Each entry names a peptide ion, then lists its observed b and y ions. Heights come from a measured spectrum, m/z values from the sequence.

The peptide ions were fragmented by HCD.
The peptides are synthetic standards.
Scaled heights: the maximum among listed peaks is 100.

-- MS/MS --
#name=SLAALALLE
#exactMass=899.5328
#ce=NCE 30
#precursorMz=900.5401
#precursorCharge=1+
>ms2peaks
201.123   15 b2,
261.145   11 y2,
272.160   45 b3,
343.198   61 b4,
374.229   4 y3,
456.282   51 b5,
527.319   100 b6,
640.403   33 b7

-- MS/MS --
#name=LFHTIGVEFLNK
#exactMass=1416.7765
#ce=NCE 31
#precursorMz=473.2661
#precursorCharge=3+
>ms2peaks
147.113   24 y1,
187.624   1 y3^2+,
250.137   1 b4^2+,
261.156   100 y2,
335.190   2 b6^2+,
374.240   47 y3,
398.219   23 b3,
449.245   1 b8^2+,
499.266   27 b4,
521.308   79 y4,
579.321   4 b10^2+,
612.350   8 b5,
650.351   79 y5,
652.854   4 y11^2+,
669.372   70 b6,
749.419   6 y6,
768.440   20 b7,
806.441   16 y7,
897.483   9 b8,
919.525   2 y8,
1020.572   4 y9,
1044.551   2 b9

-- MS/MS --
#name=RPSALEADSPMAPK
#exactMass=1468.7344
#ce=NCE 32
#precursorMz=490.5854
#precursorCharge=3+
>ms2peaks
147.113   25 y1,
244.166   70 y2,
254.161   5 b2,
263.161   3 b5^2+,
272.152   25 y5^2+,
315.203   23 y3,
315.668   7 y6^2+,
327.682   12 b6^2+,
341.193   4 b3,
363.201   8 b7^2+,
412.230   90 b4,
446.243   14 y4,
512.757   2 b10^2+,
525.314   100 b5,
543.296   55 y5,
630.328   43 y6,
654.357   99 b6,
725.394   14 b7,
745.355   39 y7,
816.392   29 y8,
840.421   24 b8,
927.453   16 b9,
945.435   8 y9

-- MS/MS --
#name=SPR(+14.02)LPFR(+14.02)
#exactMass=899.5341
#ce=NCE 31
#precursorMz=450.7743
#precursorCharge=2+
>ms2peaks
185.092   9 b2,
189.135   99 y1,
234.650   2 b4^2+,
283.176   12 b5^2+,
336.203   4 y2,
355.209   11 b3,
358.732   4 y5^2+,
407.258   11 y6^2+,
433.256   100 y3,
468.293   22 b4,
546.340   83 y4,
565.346   1 b5,
712.414   54 b6

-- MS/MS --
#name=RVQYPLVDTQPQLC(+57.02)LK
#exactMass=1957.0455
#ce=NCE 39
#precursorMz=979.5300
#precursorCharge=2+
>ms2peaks
147.113   29 y1,
260.197   27 y2,
384.235   17 b3,
420.228   40 y3,
486.269   6 b8^2+,
533.312   21 y4,
536.793   8 b9^2+,
547.299   38 b4,
644.352   7 b5,
757.436   40 b6,
758.423   37 y6,
856.504   30 b7,
971.531   100 b8,
1072.579   25 b9,
1200.637   72 b10,
1201.625   36 y10,
1425.749   8 b12

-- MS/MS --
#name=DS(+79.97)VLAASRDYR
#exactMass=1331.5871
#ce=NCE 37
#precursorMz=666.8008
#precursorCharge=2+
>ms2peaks
175.119   9 y1,
338.182   100 y2,
384.193   2 y6^2+,
419.712   2 y7^2+,
453.209   2 y3,
476.254   2 y8^2+,
525.788   2 y9^2+,
609.310   5 y4,
696.342   1 y5,
767.379   2 y6,
838.417   3 y7,
951.501   2 y8

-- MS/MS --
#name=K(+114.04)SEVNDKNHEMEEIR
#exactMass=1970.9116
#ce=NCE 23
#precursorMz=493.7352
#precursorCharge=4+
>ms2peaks
175.119   14 y1,
288.203   55 y2,
330.177   6 b2,
339.168   9 y5^2+,
389.523   14 b9^3+,
403.689   15 y6^2+,
417.246   18 y3,
432.537   100 b10^3+,
434.203   9 y10^3+,
459.220   38 b3,
472.219   23 y7^2+,
476.217   38 b11^3+,
505.240   51 y12^3+,
519.232   15 b12^3+,
529.240   18 y8^2+,
546.288   57 y4,
548.255   17 y13^3+,
558.288   12 b4,
562.246   41 b13^3+,
577.265   47 y14^3+,
583.781   57 b9^2+,
648.302   21 b10^2+,
650.801   25 y10^2+,
677.329   81 y5,
707.823   40 y11^2+,
757.357   9 y12^2+,
806.371   7 y6,
865.394   12 y14^2+

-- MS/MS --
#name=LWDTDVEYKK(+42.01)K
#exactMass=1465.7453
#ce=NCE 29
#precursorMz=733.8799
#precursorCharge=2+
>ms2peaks
147.113   8 y1,
300.171   39 b2,
317.218   21 y2,
415.198   17 b3,
445.313   13 y3,
516.245   3 b4,
526.785   11 y8^2+,
584.298   19 y9^2+,
608.377   20 y4,
631.272   5 b5,
677.338   49 y10^2+,
730.341   1 b6,
737.419   24 y5,
836.488   21 y6,
951.515   21 y7,
1052.562   37 y8,
1150.542   3 b9,
1167.589   100 y9,
1320.647   3 b10,
1353.668   7 y10

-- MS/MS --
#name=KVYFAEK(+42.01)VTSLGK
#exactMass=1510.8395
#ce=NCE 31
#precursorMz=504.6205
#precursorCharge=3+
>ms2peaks
147.113   7 y1,
204.134   32 y2,
228.171   3 b2,
253.153   3 y5^2+,
302.687   2 y6^2+,
317.218   21 y3,
387.740   9 y7^2+,
391.234   10 b3,
404.250   30 y4,
452.261   2 y8^2+,
454.747   4 b7^2+,
504.282   5 b8^2+,
505.298   100 y5,
538.302   20 b4,
554.805   2 b9^2+,
604.366   75 y6,
609.340   23 b5,
738.382   22 b6,
774.472   19 y7,
903.515   6 y8,
908.488   22 b7,
974.552   3 y9,
1007.556   2 b8

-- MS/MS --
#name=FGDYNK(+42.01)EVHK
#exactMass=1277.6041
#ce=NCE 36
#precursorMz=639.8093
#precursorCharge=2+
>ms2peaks
147.113   41 y1,
205.097   49 b2,
284.172   100 y2,
320.124   80 b3,
383.240   30 y3,
398.719   4 y6^2+,
480.251   15 y7^2+,
512.283   31 y4,
566.275   5 y9^2+,
682.388   43 y5,
796.431   52 y6,
959.495   29 y7,
1074.521   15 y8,
1131.543   36 y9

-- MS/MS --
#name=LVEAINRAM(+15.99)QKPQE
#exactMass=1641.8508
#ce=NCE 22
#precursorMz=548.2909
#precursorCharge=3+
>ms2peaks
213.160   25 b2,
342.202   4 b3,
373.172   2 y3,
413.239   2 b4,
559.275   6 y9^2+,
615.817   9 y10^2+,
651.335   17 y11^2+,
715.856   100 y12^2+,
765.391   7 y13^2+

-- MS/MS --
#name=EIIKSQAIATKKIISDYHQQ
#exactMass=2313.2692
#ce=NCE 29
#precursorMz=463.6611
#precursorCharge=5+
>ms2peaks
147.076   100 y1,
243.134   8 b2,
275.135   11 y2,
412.194   14 y3,
477.925   9 y12^3+,
528.308   34 b10^2+,
539.298   14 y14^3+,
575.257   20 y4,
610.995   25 y16^3+,
630.341   14 y10^2+,
653.693   19 y17^3+,
680.865   19 y11^2+,
690.284   13 y5,
716.383   36 y12^2+,
777.316   25 y6,
808.444   15 y14^2+,
890.400   13 y7,
1003.484   7 y8,
1020.578   7 b18^2+

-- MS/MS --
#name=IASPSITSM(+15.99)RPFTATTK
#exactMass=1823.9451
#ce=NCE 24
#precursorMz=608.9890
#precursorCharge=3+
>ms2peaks
147.113   2 y1,
185.128   38 b2,
248.160   1 y2,
272.160   19 b3,
578.295   4 y10^2+,
628.819   15 y11^2+,
685.361   8 y12^2+,
728.877   18 y13^2+,
757.409   3 b8,
765.414   1 y7,
777.403   80 y14^2+,
820.919   100 y15^2+,
856.438   42 y16^2+

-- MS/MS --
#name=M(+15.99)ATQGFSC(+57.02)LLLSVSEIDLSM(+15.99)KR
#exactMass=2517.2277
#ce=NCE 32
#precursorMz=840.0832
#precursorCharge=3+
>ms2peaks
175.119   26 y1,
219.080   100 b2,
320.127   26 b3,
450.249   8 y3,
537.281   17 y4,
640.829   12 y11^2+,
650.365   35 y5,
652.276   9 b6,
697.371   16 y12^2+,
765.392   39 y6,
878.476   29 y7,
899.339   12 b8,
933.987   15 y16^2+,
1007.519   32 y8,
1012.423   16 b9,
1036.032   20 y18^2+,
1094.551   86 y9,
1150.585   12 y20^2+,
1193.620   31 y10,
1280.651   77 y11,
1393.736   40 y12